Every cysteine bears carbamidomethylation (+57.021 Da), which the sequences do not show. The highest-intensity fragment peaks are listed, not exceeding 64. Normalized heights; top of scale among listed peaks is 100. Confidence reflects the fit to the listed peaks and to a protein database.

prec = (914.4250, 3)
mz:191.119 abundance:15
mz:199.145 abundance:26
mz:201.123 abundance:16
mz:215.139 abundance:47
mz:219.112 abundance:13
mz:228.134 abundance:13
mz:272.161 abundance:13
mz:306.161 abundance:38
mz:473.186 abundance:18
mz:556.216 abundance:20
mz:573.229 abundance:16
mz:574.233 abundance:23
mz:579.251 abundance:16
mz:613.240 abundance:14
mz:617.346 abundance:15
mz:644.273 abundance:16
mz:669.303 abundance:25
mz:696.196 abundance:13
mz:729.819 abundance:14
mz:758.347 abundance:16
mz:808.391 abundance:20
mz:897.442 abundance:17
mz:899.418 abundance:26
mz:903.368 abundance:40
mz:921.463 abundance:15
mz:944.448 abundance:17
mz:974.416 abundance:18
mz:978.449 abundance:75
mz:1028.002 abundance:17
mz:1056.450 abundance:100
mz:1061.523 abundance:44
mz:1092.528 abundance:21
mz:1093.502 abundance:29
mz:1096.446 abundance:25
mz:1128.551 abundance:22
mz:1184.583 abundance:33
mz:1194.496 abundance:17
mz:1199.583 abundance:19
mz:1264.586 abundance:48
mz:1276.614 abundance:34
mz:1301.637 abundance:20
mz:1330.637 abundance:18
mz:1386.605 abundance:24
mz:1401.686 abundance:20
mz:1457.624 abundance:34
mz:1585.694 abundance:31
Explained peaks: {"y2": 306.16, "y5": 579.25, "y9": 1056.45, "y12": 1386.61, "y13": 1457.62, "y14": 1585.69, "y16^2": 899.42, "y18^2": 978.45, "y19^2": 1028.00, "y22^2": 1199.58, "b2": 215.14, "b5": 574.23, "b9": 944.45, "b5-18": 556.22, "b6-18": 669.30, "int. VQ": 228.13, "int. SAL": 272.16, "int. IEDD": 473.19}
Rank 1: TIEDDLVSALVQAGCIPENHGTDMR - 0.99
Formula: C113H185N33O42S2; Calculated monoisotopic mass: 2740.2796 Da; Precursor mass error: -9.6 ppm; Matched intensity: 48%; Bond coverage: 12 of 24; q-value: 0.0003; Precursor neutral mass: 2740.253 Da

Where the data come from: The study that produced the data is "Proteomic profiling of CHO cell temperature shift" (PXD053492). organism=Cricetulus griseus. Recorded for this sample: strain: CHO-K1 (monoclonal antibody producing); material: cells; medium: SFM-II; treatment: temperature shift to 31 °C. The proteins had been digested by trypsin. Instrument: Orbitrap Eclipse; fragmentation: HCD.